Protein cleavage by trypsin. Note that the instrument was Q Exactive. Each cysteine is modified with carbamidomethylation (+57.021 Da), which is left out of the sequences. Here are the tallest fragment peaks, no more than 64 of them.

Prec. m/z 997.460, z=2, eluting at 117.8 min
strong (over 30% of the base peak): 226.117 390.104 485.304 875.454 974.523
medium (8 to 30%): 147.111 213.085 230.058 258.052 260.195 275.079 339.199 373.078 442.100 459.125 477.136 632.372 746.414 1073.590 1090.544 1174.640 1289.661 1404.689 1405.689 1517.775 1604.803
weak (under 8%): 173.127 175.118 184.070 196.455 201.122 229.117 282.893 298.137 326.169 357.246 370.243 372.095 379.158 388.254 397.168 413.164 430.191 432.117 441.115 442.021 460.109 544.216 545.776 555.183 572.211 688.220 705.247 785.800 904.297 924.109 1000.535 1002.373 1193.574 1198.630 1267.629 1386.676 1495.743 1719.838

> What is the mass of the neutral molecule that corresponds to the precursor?
1992.905 Da, the result of (m/z minus 1.00728) times 2.

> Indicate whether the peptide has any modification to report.
Yes, deamidation on Q11.

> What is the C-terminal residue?
Residue: lysine (K).

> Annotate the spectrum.
y1 (147.11), y2 (260.20), y3 (388.25), y4 (485.30), y5 (632.37), y6 (746.41), y7 (875.45), y8 (974.52), y9 (1073.59), y10 (1174.64), y11 (1289.66), y12 (1404.69), y13 (1517.78), y14 (1604.80), y15 (1719.84), b2 (275.08), b3 (390.10), b4 (477.14), b6 (705.25), y3-H2O (370.24), y12-H2O (1386.68), b2-NH3 (258.05), b3-H2O (372.10), b3-NH3 (373.08), b4-H2O (459.13), b4-NH3 (460.11), b5-H2O (572.21), b6-NH3 (688.22), b8-NH3 (904.30), b9-H2O (1002.37), internal-SL-CO (173.13), internal-SL (201.12), internal-PQ (226.12), internal-LD (229.12), internal-PQI (339.20), internal-NDSL (430.19), y12 iso1 (1405.69)

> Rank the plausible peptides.
#1 CNDSLDDTVVQ[Deamidated]NFPQIK | 0.95
#2 CNDSLDDTVVQN[Deamidated]FPQIK | 0.05
The peaks do not settle the modification site.

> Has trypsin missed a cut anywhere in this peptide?
None present.